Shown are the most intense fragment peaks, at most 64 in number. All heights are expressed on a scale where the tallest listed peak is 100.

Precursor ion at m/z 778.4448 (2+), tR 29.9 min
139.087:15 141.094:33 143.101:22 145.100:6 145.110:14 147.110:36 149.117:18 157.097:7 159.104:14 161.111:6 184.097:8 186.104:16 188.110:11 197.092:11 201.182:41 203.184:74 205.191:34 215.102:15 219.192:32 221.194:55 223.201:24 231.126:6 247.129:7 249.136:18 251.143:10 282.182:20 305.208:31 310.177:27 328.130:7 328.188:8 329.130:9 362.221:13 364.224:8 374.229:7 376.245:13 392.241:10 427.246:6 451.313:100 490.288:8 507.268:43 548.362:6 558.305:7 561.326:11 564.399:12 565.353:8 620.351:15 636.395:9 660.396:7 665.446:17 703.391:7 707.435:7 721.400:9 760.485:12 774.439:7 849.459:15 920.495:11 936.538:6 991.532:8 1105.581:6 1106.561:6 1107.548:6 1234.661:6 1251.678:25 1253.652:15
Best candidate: (itraq8)-SDLTQAANK(itraq8)
Match probability: 99%
Monoisotopic mass: 1554.8827 Da
Termini: one end was not made by the enzyme
Residues whose order the peaks leave open: none
Assignments:
y1 451.31
y2 565.35
y3 636.40
y4 707.44
y6 936.54
b1 392.24
b2 507.27
b3 620.35
b4 721.40
b5 849.46
b6 920.50
b7 991.53
b8 1105.58
b4-H2O 703.39

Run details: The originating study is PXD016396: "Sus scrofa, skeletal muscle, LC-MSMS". The sample is from Sus scrofa domesticus. The sample: run type: fraction series; strain: Duroc x Landrace x Large White crossbred; material: longissimus dorsi skeletal muscle; multiplexed diets: control (1.31% lysine), lysine deficiency (0.83% lysine), lysine rescue, pooled reference; fraction: 10. Protease for the digest: trypsin. Fragmentation: HCD; instrument: Orbitrap Fusion.